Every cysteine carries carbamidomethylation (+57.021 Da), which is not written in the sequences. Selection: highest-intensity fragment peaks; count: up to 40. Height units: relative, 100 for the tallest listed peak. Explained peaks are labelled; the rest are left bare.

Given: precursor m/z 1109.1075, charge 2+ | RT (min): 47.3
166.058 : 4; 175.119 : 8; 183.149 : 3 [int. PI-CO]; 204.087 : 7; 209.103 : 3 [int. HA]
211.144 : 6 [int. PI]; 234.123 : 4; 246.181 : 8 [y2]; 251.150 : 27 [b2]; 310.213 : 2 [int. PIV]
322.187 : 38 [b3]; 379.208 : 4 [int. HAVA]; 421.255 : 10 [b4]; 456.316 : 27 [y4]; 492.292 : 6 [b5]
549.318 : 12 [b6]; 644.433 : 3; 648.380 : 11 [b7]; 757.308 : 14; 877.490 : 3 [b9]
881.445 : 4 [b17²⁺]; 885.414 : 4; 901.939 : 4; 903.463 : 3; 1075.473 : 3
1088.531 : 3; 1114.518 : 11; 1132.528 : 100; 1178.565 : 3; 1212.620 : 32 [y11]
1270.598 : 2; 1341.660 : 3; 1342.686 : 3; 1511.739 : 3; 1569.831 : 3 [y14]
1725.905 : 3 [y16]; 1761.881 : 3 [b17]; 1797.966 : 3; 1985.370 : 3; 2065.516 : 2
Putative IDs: {"LHAVAGVTQKPNQSTNDPIVK": "very high, 99%"}
Modifications: none
Molecular formula: C96H161N29O31
Calculated mass: 2216.1913 Da
Bonds covered: 10 of 20
Protein's organism: Schistosoma mansoni
Termini: one end was not made by the enzyme
Order not shown by the fragments: L1-H2, T8-Q9, P11-D17, P18-I19, V20-K21

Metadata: Species: Schistosoma mansoni. The proteins were cleaved with trypsin.